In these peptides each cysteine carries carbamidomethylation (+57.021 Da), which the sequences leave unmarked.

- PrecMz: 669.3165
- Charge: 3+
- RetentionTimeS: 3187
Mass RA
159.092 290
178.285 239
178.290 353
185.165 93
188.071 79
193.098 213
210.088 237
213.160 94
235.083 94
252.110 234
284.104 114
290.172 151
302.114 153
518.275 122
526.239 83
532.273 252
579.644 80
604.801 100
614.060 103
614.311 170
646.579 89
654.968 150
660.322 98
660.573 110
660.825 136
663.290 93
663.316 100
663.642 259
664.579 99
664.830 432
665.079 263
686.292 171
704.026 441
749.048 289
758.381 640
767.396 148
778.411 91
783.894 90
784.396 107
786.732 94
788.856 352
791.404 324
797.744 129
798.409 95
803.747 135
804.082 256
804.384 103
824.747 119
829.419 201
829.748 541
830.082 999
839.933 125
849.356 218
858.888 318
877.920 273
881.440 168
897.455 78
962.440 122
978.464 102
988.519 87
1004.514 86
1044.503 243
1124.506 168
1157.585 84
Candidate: NHFASEYIYNAYKDE[Methyl]K - 90%
Modifications: methylation on E15
Molecular formula: C92H128N22O29
Calculated monoisotopic mass: 2004.9218 Da
Explained intensity: 23%
Protein's organism: Escherichia coli
Order not shown by the fragments: N1-H2, A4-E6, A11-D14, E15-K16
Fragment matches:
b2-NH3: 235.083
b2: 252.110
y2: 290.172
y10 2+: 660.825
precursor-H2O 3+: 663.316
precursor-NH3 3+: 663.642
b6: 686.292
y6: 767.396
y13 2+: 804.384
b7: 849.356
b14 2+: 858.888
y14 2+: 877.920
y7: 881.440
b8: 962.440
y8: 1044.503
y9: 1157.585

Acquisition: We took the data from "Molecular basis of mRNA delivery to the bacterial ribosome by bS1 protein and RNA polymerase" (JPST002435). Taxon: Escherichia coli. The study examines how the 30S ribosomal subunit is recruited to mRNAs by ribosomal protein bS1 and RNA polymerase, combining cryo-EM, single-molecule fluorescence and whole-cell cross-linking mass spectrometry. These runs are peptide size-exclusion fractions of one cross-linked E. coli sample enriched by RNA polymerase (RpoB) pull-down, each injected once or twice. Sample details: fraction: peptide SEC fraction 10. Protein digestion was performed with trypsin. Tandem mass spectra were obtained on Orbitrap Fusion Lumos by means of HCD fragmentation.